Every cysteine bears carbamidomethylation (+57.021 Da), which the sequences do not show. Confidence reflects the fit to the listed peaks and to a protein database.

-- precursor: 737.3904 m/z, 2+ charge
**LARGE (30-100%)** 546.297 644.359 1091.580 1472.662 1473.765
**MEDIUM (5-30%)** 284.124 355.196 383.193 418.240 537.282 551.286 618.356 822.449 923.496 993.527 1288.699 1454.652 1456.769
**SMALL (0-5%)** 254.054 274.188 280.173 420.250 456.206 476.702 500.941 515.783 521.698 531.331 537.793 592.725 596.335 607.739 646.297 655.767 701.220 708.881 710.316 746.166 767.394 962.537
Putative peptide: GEPVPATGFSIGVSR
Assignment confidence: 99%
Formula: C65H104N18O21
Theoretical neutral mass: 1472.7623 Da
Mass error: +2.6 ppm
Matched intensity: 72%
Cleavages seen: 9 of 14
Protein: Histidine--tRNA ligase (hisS, Q579Q8)
Position in protein: 346-360
Protein's organism: Brucella abortus
Precursor neutral mass: 1472.766 Da
Residues the ladder does not order: P5-A6, G8-F9, G12-R15
Assignments: [(418.24, "y4"), (531.33, "y5"), (618.36, "y6"), (822.45, "y8"), (923.50, "y9"), (1091.58, "y11"), (546.30, "y11^2"), (644.36, "y13^2"), (708.88, "y14^2"), (284.12, "b3"), (383.19, "b4"), (551.29, "b6"), (537.28, "y11-H2O^2"), (537.79, "y11-NH3^2"), (355.20, "a4"), (1473.77, "precursor")]

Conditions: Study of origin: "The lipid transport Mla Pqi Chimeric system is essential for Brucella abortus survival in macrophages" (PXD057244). Species of origin: Brucella abortus. The protease here was trypsin. Analysis was carried out on timsTOF Pro.